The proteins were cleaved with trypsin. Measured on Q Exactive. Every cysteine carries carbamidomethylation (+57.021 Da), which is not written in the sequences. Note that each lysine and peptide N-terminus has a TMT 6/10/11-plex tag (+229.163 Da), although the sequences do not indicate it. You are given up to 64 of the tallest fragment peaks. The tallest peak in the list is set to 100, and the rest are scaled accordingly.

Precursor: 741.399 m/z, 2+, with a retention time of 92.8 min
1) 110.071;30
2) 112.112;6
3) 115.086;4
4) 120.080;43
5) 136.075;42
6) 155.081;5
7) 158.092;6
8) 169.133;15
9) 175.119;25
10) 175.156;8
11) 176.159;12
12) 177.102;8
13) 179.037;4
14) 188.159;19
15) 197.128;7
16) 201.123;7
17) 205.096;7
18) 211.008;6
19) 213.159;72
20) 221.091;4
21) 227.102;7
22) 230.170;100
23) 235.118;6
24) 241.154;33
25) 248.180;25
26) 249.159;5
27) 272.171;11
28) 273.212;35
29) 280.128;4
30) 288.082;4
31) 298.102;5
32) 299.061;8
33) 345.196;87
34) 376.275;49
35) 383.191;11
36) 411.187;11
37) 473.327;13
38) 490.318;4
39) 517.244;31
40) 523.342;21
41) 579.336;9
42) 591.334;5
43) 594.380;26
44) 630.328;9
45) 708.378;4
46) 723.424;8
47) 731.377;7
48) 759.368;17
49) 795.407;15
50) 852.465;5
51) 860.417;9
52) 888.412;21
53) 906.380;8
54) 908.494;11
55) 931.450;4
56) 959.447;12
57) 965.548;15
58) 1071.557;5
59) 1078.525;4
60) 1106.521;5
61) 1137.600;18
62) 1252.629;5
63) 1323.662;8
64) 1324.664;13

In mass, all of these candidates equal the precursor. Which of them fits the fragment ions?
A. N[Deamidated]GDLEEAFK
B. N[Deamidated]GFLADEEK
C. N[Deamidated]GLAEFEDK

A fits best.

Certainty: 0.99
Peaks accounted for: 120.080 [Imm-F] | 230.170 [whole tag] | 345.196 [b(1)] | 376.275 [y(1)] | 517.244 [b(3)] | 523.342 [y(2)] | 594.380 [y(3)] | 630.328 [b(4)] | 723.424 [y(4)] | 731.377 [a(5)] | 759.368 [b(5)] | 852.465 [y(5)] | 860.417 [a(6)] | 888.412 [b(6)] | 931.450 [a(7)] | 959.447 [b(7)] | 965.548 [y(6)] | 1078.525 [a(8)] | 1106.521 [b(8)] | 1137.600 [y(8)]